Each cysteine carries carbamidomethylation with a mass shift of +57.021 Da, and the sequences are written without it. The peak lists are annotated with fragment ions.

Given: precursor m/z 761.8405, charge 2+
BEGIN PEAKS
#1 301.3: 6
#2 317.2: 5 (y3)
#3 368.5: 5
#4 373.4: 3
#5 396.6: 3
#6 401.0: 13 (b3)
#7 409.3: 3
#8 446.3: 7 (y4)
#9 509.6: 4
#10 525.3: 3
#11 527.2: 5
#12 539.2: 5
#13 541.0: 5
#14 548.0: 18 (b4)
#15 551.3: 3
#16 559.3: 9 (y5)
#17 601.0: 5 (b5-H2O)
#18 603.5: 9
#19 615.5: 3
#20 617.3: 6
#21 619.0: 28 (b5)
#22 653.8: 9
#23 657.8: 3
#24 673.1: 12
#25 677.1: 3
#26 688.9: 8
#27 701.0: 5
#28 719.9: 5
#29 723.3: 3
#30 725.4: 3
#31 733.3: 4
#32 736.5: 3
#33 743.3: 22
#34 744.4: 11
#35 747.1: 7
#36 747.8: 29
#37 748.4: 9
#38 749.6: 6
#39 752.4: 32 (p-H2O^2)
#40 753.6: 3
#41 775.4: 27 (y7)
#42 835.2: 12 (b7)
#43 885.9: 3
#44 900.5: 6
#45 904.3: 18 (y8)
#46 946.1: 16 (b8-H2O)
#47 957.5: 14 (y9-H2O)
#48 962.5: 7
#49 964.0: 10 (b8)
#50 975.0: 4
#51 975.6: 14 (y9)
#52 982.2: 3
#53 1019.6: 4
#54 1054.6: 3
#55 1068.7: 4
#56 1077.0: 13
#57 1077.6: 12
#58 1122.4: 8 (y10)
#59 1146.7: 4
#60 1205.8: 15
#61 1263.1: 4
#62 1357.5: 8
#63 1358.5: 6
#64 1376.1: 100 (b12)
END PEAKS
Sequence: (pyro)-QCEFAESELEGLK (confidence 99%)
PTMs: cyclisation to pyroglutamate on the N-terminus
Molecular formula: C65H99N15O25S
Calculated mass: 1521.6657 Da
Error: +0.5 ppm
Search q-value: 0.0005
Measured neutral mass: 1521.666 Da
Order not shown by the fragments: Q1-E3, G11-L12

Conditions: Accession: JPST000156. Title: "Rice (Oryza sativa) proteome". The sample is from Oryza sativa. Enzymatic digestion was performed using trypsin. Measurements were performed with LTQ Orbitrap as the instrument. The fragment scans are low resolution (about ±0.5 m/z).